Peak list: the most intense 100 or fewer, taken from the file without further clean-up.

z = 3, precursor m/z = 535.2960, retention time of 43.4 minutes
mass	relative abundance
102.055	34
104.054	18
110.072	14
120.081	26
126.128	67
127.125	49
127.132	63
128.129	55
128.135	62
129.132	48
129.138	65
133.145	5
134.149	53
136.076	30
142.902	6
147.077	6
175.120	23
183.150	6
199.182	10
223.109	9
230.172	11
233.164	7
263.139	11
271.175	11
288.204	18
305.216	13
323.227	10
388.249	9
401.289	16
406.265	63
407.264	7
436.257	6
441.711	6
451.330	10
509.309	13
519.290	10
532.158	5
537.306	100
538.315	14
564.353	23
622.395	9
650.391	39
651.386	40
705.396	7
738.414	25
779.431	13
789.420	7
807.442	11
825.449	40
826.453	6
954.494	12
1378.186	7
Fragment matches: imm E (102.055), imm M (104.054), reporter (126.128), reporter (127.125), reporter (127.132), reporter (128.129), reporter (128.135), reporter (129.132), reporter (129.138), reporter (133.145), reporter (134.149), imm Y (136.076), y1 (175.120), y2-NH3 (271.175), y2 (288.204), cleaved tag (305.216), y3 (401.289), b1 (406.265), b1 isotope (407.264), a2 (509.309), b2-H2O (519.290), b2 (537.306), y4 (564.353), a3 (622.395), b3 (650.391), y5 (651.386), y6 (738.414), b4 (779.431), y7-H2O (807.442), y7 (825.449), y7 isotope (826.453), y8 (954.494)
Peptide call: [TMTpro]-TMLESSSYLIR
Estimated probability: 99%
Calculated mass: 1602.8612 Da
Error: +3.1 ppm
Backbone bonds with an ion: 10 of 10
Source protein: Talin-2 (Tln2, Q71LX4)

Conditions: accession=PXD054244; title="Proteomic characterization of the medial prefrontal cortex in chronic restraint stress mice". The sample was sourced from Mus musculus. Chronic restraint stress was used to model depression in mice, and proteins of the medial prefrontal cortex were compared between stressed and control mice by TMT-labelled quantitative proteomics. Differential proteins were analysed for functional enrichment, pointing to synaptic function, autophagy and Wnt2b/beta-catenin signalling. The sample: material: medial prefrontal cortex. The enzyme used for digestion was trypsin. The experiment used Orbitrap Fusion Lumos as its mass spectrometer.